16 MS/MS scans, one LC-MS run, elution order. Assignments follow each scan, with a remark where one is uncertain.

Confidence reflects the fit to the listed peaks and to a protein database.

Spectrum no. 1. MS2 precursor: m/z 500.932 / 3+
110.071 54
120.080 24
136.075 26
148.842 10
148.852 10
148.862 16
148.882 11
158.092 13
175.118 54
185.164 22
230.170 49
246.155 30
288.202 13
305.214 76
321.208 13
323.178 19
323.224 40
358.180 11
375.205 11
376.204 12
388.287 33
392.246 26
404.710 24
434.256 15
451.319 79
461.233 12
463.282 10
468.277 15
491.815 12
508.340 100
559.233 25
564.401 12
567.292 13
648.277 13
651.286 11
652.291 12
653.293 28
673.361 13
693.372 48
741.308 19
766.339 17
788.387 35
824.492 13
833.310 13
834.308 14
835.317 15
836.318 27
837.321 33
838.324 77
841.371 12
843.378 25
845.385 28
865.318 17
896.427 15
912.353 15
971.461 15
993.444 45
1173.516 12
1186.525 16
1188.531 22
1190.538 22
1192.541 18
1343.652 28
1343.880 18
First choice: (tmtpro)-SVSDYDGK(tmtpro) plus a sodium ion in place of a proton (+21.982 Da), site not determined
Reliability: 90%
Ion assignments: 451.319 (y1+ +K(tmtpro)), 508.340 (y2+ +G), 323.178 (y3++ +D(na)), 404.710 (y4++ +Y), 392.246 (b1+ +(tmtpro)-S), 693.372 (b4+ +VSD), 993.444 (b6+ +YD(na)), 136.075 (imm Y), 305.214 (whole tag)

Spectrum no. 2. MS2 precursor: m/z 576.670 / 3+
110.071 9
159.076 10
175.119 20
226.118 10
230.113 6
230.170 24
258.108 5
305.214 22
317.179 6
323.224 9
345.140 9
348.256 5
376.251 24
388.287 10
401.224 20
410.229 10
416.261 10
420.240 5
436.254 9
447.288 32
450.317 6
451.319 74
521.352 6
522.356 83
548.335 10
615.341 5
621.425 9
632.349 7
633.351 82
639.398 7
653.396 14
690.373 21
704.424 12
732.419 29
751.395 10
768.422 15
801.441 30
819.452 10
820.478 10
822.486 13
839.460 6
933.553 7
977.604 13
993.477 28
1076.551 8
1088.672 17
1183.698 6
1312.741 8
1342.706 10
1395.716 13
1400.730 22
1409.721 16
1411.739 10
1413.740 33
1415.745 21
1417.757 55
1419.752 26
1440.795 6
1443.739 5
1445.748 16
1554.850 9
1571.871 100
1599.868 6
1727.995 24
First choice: (tmtpro)-MLSDK(tmtpro)EQLR
Reliability: 75%
Ion assignments: 175.119 (y1+ +R), 416.261 (y3+ +QL), 977.604 (y5+ +K(tmtpro)E), 436.254 (b1+ +(tmtpro)-M), 751.395 (b4+ +LSD), 1183.698 (b5+ +K(tmtpro)), 1312.741 (b6+ +E), 1440.795 (b7+ +Q), 1727.995 (prec+), 305.214 (whole tag)

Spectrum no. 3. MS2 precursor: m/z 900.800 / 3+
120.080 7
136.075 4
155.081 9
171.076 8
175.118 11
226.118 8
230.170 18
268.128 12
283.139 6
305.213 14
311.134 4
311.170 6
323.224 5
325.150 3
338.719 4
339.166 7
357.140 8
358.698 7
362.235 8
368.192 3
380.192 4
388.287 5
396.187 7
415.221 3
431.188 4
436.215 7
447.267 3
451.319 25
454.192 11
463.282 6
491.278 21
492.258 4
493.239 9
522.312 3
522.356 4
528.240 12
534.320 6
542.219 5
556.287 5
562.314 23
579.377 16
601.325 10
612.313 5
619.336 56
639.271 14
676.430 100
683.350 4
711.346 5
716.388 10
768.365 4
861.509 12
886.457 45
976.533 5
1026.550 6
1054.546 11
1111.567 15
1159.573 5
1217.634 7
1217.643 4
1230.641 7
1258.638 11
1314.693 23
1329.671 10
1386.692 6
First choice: (tmtpro)-GEAGPP(ox)GPAGFAGPP(ox)GADGQPGAK(tmtpro)
Reliability: 75%
Ion assignments: 451.319 (y1+ +K(tmtpro)), 522.356 (y2+ +A), 579.377 (y3+ +G), 676.430 (y4+ +P), 338.719 (y4++), 861.509 (y6+ +GQ), 976.533 (y7+ +D), 1217.643 (y10+ +P(ox)GA), 1314.693 (y11+ +P), 362.235 (b1+ +(tmtpro)-G), 491.278 (b2+ +E), 562.314 (b3+ +A), 619.336 (b4+ +G), 716.388 (b5+ +P), 886.457 (b7+ +P(ox)G), 1054.546 (b9+ +PA), 1111.567 (b10+ +G), 1258.638 (b11+ +F), 1329.671 (b12+ +A), 1386.692 (b13+ +G), 601.325 (b4-H2O+), 463.282 (a2+), 534.320 (a3+), 1026.550 (a9+), 1230.641 (a11+), 155.081 (internal-GP), 171.076 (internal-P(ox)G), 226.118 (internal-QP), 268.128 (internal-GPP(ox)), 283.139 (internal-GQP), 325.150 (internal-GPP(ox)G), 339.166 (internal-AGPP(ox)), 357.140 (internal-P(ox)GAD), 396.187 (internal-P(ox)GPAG), 436.215 (internal-PP(ox)GPA), 454.192 (internal-PP(ox)GAD), 493.239 (internal-PP(ox)GPAG), 542.219 (internal-P(ox)GADGQ), 120.080 (imm F), 305.213 (whole tag)

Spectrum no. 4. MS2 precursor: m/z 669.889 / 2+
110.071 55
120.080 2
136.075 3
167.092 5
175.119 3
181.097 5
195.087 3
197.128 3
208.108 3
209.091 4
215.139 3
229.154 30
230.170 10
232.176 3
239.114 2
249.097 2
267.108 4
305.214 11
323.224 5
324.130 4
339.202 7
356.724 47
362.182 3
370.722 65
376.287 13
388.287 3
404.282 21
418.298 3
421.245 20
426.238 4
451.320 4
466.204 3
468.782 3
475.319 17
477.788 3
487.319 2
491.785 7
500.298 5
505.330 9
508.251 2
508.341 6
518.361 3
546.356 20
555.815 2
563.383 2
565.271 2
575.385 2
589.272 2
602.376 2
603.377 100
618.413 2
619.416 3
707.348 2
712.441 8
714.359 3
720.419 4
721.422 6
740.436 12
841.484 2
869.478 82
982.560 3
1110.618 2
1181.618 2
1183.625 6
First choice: (tmtpro)-VAAGHELQPL
Reliability: 99%
Ion assignments: 229.154 (y2+ +PL), 404.282 (b1+ +(tmtpro)-V), 475.319 (b2+ +A), 546.356 (b3+ +A), 603.377 (b4+ +G), 740.436 (b5+ +H), 370.722 (b5++), 869.478 (b6+ +E), 982.560 (b7+ +L), 491.785 (b7++), 1110.618 (b8+ +Q), 555.815 (b8++), 339.202 (y3-H2O+), 426.238 (b6-H2O++), 376.287 (a1+), 518.361 (a3+), 575.385 (a4+), 712.441 (a5+), 841.484 (a6+), 167.092 (internal-GH-CO), 195.087 (internal-GH), 239.114 (internal-HE-CO), 249.097 (internal-HE-H2O), 267.108 (internal-HE), 324.130 (internal-GHE), 508.251 (internal-HELQ), 110.071 (imm H), 305.214 (whole tag)

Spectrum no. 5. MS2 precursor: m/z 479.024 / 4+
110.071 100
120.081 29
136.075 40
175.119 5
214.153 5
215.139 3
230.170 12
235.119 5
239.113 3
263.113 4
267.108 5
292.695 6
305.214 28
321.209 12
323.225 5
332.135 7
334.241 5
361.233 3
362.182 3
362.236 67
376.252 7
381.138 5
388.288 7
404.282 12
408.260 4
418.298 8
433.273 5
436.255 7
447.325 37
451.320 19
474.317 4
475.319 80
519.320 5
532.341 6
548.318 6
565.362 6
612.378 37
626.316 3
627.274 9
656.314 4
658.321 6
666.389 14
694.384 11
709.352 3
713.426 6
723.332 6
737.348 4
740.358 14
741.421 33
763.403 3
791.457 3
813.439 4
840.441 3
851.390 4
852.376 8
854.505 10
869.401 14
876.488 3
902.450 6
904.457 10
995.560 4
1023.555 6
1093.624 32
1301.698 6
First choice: (tmtpro)-GIHELFVPENK(tmtpro) with a sodium ion in place of a proton (+21.982 Da); the site is not settled
Reliability: 90%
Ion assignments: 451.320 (y1+ +K(tmtpro)), 565.362 (y2+ +N), 813.439 (y4+ +PE(na)), 1301.698 (y8+), 362.236 (b1+ +(tmtpro)-G), 475.319 (b2+ +I), 612.378 (b3+ +H), 741.421 (b4+ +E), 854.505 (b5+ +L), 334.241 (a1+), 447.325 (a2+), 713.426 (a4+), 239.113 (internal-HE-CO), 267.108 (internal-HE), 110.071 (imm H), 120.081 (imm F), 305.214 (whole tag)

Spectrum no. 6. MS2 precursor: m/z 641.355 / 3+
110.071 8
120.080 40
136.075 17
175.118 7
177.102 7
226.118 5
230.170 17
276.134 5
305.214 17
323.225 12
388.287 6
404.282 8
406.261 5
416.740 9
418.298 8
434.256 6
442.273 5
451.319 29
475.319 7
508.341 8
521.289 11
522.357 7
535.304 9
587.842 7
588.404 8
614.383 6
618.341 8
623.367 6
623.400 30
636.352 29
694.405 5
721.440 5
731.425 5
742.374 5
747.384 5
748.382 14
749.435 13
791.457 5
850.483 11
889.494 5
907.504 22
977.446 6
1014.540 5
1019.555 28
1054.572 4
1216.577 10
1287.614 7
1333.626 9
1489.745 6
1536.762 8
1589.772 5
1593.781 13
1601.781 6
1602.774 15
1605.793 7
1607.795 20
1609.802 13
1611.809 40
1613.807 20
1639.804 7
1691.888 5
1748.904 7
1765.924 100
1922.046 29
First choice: (tmtpro)-EQADFAVEALAK(tmtpro) plus a sodium ion in place of a proton (+21.982 Da), site not determined
Reliability: 90%
Ion assignments: 451.319 (y1+ +K(tmtpro)), 522.357 (y2+ +A), 587.842 (y8++), 434.256 (b1+ +(tmtpro)-E), 748.382 (b4+ +QAD), 1216.577 (b8+), 1287.614 (b9+ +A), 636.352 (y9-H2O++), 406.261 (a1+), 1922.046 (prec+), 120.080 (imm F), 305.214 (whole tag)

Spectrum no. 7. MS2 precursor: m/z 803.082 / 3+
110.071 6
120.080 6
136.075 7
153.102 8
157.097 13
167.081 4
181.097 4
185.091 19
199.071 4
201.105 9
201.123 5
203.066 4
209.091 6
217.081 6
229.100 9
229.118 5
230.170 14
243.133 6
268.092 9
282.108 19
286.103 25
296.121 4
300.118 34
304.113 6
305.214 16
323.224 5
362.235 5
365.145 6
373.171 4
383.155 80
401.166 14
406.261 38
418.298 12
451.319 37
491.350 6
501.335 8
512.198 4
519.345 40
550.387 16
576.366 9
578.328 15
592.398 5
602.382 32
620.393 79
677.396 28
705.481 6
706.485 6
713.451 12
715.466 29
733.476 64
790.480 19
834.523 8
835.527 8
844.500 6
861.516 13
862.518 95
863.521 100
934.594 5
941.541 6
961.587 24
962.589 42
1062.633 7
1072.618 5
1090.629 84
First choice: (tmtpro)-LC(cam)VLASNC(cam)DEPMYVK(tmtpro)
Reliability: 90%
Ion assignments: 451.319 (y1+ +K(tmtpro)), 550.387 (y2+ +V), 713.451 (y3+ +Y), 941.541 (y5+ +PM), 418.298 (b1+ +(tmtpro)-L), 578.328 (b2+ +C(cam)), 677.396 (b3+ +V), 790.480 (b4+ +L), 861.516 (b5+ +A), 136.075 (imm Y), 305.214 (whole tag)

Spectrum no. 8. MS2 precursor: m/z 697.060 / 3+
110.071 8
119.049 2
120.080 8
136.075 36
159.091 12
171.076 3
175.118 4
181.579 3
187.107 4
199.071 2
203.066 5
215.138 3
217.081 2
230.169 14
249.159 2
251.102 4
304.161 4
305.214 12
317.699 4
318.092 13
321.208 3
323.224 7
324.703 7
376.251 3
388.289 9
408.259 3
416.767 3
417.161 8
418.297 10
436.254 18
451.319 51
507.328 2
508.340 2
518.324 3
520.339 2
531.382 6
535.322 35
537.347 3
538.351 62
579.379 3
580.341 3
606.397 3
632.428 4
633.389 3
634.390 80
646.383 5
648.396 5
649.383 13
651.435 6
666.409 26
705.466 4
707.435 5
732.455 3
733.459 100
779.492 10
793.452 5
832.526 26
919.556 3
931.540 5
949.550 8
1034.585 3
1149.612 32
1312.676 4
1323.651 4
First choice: (tmtpro)-AAAQFLTSTWGAQK(tmtpro) at M+1
Reliability: 60%
Competing matches: (tmtpro)-ILTTNTWSSELSK(tmtpro) at M+1, probability 5%
Ion assignments, assuming the first: 451.319 (y1+ +K(tmtpro)), 579.379 (y2+ +Q), 707.435 (y4+ +GA), 376.251 (b1+ +(tmtpro)-A), 518.324 (b3+ +AA), 646.383 (b4+ +Q), 793.452 (b5+ +F), 633.389 (y3-NH3+), 120.080 (imm F), 159.091 (imm W), 305.214 (whole tag), 634.390 (y3-NH3+ iso1)

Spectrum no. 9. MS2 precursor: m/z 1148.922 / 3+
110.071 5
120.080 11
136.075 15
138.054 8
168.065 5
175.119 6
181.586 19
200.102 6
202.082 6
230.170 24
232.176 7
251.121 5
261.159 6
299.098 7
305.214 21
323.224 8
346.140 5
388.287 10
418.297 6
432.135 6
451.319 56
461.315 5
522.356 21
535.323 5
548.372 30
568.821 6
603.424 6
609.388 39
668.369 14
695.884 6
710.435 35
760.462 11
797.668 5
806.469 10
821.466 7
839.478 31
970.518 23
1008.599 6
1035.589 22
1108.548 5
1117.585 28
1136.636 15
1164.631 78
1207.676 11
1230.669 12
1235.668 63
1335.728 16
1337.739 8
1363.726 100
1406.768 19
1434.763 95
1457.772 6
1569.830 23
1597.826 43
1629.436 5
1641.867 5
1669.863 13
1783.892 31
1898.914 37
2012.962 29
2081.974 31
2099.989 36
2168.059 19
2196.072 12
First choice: (tmtpro)-RAVEFQEAQAYADDNSLLFMETSAK(tmtpro) at M+2
Reliability: 99%
Ion assignments: 451.319 (y1+ +K(tmtpro)), 522.356 (y2+ +A), 609.388 (y3+ +S), 710.435 (y4+ +T), 839.478 (y5+ +E), 970.518 (y6+ +M), 1117.585 (y7+ +F), 1230.669 (y8+ +L), 461.315 (b1+ +(tmtpro)-R), 760.462 (b4+ +AVE), 1035.589 (b6+ +FQ), 1164.631 (b7+ +E), 1235.668 (b8+ +A), 1363.726 (b9+ +Q), 1434.763 (b10+ +A), 1597.826 (b11+ +Y), 1783.892 (b13+ +AD), 1898.914 (b14+ +D), 2012.962 (b15+ +N), 2099.989 (b16+ +S), 821.466 (y5-H2O+), 2081.974 (b16-H2O+), 603.424 (a3+), 1136.636 (a7+), 1207.676 (a8+), 1335.728 (a9+), 1406.768 (a10+), 1569.830 (a11+), 200.102 (internal-AQ), 202.082 (internal-NS), 261.159 (internal-LF), 432.135 (internal-DDNS), 120.080 (imm F), 136.075 (imm Y), 305.214 (whole tag)

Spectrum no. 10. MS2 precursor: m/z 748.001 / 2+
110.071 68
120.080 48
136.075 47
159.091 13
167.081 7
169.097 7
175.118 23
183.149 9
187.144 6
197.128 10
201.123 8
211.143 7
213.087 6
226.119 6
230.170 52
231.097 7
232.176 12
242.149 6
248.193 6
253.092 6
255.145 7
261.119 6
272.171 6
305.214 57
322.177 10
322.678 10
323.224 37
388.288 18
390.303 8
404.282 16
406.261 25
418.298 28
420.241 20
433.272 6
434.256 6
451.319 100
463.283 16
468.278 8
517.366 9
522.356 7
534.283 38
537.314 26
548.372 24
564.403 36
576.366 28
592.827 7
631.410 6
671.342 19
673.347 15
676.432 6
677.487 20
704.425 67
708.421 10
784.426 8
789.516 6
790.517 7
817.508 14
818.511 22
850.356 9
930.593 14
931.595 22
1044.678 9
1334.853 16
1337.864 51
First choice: (tmtpro)-TGIQILLK(tmtpro) at M+1
Reliability: 99%
Ion assignments: 451.319 (y1+ +K(tmtpro)), 564.403 (y2+ +L), 677.487 (y3+ +L), 406.261 (b1+ +(tmtpro)-T), 463.283 (b2+ +G), 576.366 (b3+ +I), 704.425 (b4+ +Q), 817.508 (b5+ +I), 930.593 (b6+ +L), 548.372 (a3+), 676.432 (a4+), 789.516 (a5+), 305.214 (whole tag), 790.517 (a5+ iso1), 818.511 (b5+ iso1), 931.595 (b6+ iso1)

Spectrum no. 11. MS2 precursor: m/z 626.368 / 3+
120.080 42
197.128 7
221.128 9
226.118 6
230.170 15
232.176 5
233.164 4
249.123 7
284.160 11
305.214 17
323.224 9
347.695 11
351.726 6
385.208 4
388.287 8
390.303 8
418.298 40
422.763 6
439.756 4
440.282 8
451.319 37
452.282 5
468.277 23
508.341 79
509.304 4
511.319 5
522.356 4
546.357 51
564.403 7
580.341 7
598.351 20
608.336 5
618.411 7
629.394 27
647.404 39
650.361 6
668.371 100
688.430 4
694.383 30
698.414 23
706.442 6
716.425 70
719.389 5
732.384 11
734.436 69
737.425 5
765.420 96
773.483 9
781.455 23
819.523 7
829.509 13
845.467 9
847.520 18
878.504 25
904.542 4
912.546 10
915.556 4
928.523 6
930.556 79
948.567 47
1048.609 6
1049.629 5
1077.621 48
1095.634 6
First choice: (tmtpro)-IQTSITFLC(cam)GK(tmtpro) at M+1
Reliability: 99%
Ion assignments: 451.319 (y1+ +K(tmtpro)), 508.341 (y2+ +G), 668.371 (y3+ +C(cam)), 781.455 (y4+ +L), 928.523 (y5+ +F), 418.298 (b1+ +(tmtpro)-I), 546.357 (b2+ +Q), 647.404 (b3+ +T), 734.436 (b4+ +S), 847.520 (b5+ +I), 948.567 (b6+ +T), 1095.634 (b7+ +F), 650.361 (y3-H2O+), 629.394 (b3-H2O+), 716.425 (b4-H2O+), 829.509 (b5-H2O+), 930.556 (b6-H2O+), 1077.621 (b7-H2O+), 390.303 (a1+), 706.442 (a4+), 819.523 (a5+), 221.128 (internal-TF-CO), 249.123 (internal-TF), 120.080 (imm F), 305.214 (whole tag)

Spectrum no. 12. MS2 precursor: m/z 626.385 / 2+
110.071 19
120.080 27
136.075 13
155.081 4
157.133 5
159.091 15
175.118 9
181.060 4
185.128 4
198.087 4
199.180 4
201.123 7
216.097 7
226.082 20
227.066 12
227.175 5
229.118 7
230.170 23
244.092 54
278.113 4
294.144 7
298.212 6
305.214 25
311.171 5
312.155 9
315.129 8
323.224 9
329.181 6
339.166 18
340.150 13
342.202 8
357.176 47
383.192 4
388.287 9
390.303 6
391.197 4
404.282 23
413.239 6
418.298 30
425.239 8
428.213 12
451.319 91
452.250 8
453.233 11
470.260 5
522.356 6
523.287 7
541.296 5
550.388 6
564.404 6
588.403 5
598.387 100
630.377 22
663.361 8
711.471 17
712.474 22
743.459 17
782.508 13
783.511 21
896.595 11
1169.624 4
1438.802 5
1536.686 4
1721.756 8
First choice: QDILAIFK(tmtpro)
Reliability: 99%
Ion assignments: 451.319 (y1+ +K(tmtpro)), 598.387 (y2+ +F), 711.471 (y3+ +I), 782.508 (y4+ +A), 244.092 (b2+ +QD), 357.176 (b3+ +I), 470.260 (b4+ +L), 541.296 (b5+ +A), 226.082 (b2-H2O+), 227.066 (b2-NH3+), 339.166 (b3-H2O+), 340.150 (b3-NH3+), 452.250 (b4-H2O+), 453.233 (b4-NH3+), 523.287 (b5-H2O+), 216.097 (a2+), 329.181 (a3+), 157.133 (internal-LA-CO), 185.128 (internal-LA), 199.180 (internal-IL-CO), 201.123 (internal-DI-CO), 227.175 (internal-IL), 229.118 (internal-DI), 298.212 (internal-ILA), 342.202 (internal-DIL), 413.239 (internal-DILA), 120.080 (imm F), 305.214 (whole tag)

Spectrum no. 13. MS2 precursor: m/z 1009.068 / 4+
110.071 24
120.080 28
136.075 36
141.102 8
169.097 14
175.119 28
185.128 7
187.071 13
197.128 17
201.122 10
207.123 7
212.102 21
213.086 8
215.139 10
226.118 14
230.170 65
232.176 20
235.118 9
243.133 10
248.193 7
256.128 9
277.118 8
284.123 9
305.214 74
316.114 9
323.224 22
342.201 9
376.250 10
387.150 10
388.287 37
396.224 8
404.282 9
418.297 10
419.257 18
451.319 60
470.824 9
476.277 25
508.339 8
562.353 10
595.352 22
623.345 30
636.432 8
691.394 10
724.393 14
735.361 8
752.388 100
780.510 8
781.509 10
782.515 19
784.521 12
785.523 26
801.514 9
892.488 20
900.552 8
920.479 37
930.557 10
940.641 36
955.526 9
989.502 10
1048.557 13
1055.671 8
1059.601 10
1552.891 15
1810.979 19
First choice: (tmtpro)-NGFEPASLK(tmtpro)EEVGEEAIVELVEN(deam)GK(tmtpro)K(tmtpro)
Reliability: 90%
Ion assignments: 451.319 (y1+ +K(tmtpro)), 940.641 (y3+ +GK(tmtpro)), 470.824 (y3++), 1055.671 (y4+ +N(deam)), 419.257 (b1+ +(tmtpro)-N), 476.277 (b2+ +G), 623.345 (b3+ +F), 752.388 (b4+ +E), 920.479 (b6+ +PA), 1552.891 (b9+ +SLK(tmtpro)), 1810.979 (b11+ +EE), 955.526 (b12++ +V), 1048.557 (b14++ +GE), 735.361 (b4-NH3+), 989.502 (b7-H2O+), 595.352 (a3+), 724.393 (a4+), 892.488 (a6+), 256.128 (internal-PAS), 316.114 (internal-GEE), 342.201 (internal-IVE), 387.150 (internal-GEEA), 691.394 (internal-K(tmtpro)EE), 801.514 (internal-PASLK(tmtpro)), 930.557 (internal-PASLK(tmtpro)E), 120.080 (imm F), 305.214 (whole tag)

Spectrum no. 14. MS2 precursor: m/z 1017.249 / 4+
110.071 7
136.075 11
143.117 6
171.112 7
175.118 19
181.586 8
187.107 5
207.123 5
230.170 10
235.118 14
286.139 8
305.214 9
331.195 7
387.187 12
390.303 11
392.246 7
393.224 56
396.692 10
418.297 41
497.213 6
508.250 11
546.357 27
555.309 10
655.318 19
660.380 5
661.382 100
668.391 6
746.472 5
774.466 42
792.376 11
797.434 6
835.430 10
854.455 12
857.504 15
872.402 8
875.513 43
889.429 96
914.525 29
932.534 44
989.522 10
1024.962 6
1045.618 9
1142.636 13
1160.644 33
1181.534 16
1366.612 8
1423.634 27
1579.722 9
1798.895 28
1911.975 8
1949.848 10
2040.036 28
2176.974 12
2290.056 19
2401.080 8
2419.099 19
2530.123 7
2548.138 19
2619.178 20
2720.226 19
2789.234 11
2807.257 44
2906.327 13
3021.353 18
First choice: no peptide assigned

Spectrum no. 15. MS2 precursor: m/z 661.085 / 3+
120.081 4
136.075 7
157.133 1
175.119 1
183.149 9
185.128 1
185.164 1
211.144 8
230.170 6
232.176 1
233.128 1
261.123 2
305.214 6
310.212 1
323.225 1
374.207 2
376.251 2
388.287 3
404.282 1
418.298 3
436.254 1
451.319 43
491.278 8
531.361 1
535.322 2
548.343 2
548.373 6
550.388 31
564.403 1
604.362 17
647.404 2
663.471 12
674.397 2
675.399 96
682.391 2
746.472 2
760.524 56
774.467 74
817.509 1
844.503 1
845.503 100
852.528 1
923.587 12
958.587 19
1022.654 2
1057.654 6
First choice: (tmtpro)-ADLAVAIVYPLVK(tmtpro) at M+1
Reliability: 99%
Ion assignments: 451.319 (y1+ +K(tmtpro)), 550.388 (y2+ +V), 663.471 (y3+ +L), 760.524 (y4+ +P), 923.587 (y5+ +Y), 1022.654 (y6+ +V), 376.251 (b1+ +(tmtpro)-A), 491.278 (b2+ +D), 604.362 (b3+ +L), 675.399 (b4+ +A), 774.467 (b5+ +V), 845.503 (b6+ +A), 958.587 (b7+ +I), 1057.654 (b8+ +V), 647.404 (a4+), 746.472 (a5+), 817.509 (a6+), 157.133 (internal-LA-CO), 183.149 (internal-PL-CO), 185.128 (internal-LA), 211.144 (internal-PL), 233.128 (internal-YP-CO), 261.123 (internal-YP), 310.212 (internal-PLV), 374.207 (internal-YPL), 136.075 (imm Y), 305.214 (whole tag)

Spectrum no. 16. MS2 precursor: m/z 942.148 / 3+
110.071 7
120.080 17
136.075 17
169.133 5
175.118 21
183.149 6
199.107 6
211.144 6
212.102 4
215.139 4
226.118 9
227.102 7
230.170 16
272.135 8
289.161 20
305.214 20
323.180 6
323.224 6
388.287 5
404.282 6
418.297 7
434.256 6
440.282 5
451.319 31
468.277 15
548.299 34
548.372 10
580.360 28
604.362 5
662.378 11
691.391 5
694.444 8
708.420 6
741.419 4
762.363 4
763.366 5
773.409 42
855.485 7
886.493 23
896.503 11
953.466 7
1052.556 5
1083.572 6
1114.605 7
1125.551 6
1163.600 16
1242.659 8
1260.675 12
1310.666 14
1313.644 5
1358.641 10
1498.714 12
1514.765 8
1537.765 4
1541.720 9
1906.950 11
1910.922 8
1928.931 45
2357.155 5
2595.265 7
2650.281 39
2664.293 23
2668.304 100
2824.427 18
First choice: (tmtpro)-YILSDSSPVPEFPLAYLTSENR with a sodium ion in place of a proton (+21.982 Da) (unlocalised)
Reliability: 40%
Ion assignments: 175.118 (y1+ +R), 289.161 (y2+ +N), 953.466 (y8+), 1163.600 (y10+ +PL), 1310.666 (y11+ +F), 1906.950 (y17+), 2357.155 (y21+), 468.277 (b1+ +(tmtpro)-Y), 694.444 (b3+ +IL), 1514.765 (b11+), 272.135 (y2-NH3+), 440.282 (a1+), 2824.427 (prec+), 120.080 (imm F), 136.075 (imm Y), 305.214 (whole tag)

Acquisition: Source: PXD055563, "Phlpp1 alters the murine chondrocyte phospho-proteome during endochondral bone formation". Organism of origin: Mus musculus. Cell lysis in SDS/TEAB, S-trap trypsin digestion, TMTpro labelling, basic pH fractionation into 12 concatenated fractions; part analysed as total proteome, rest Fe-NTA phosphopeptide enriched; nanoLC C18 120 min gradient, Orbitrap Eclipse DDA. Digestion protease: trypsin.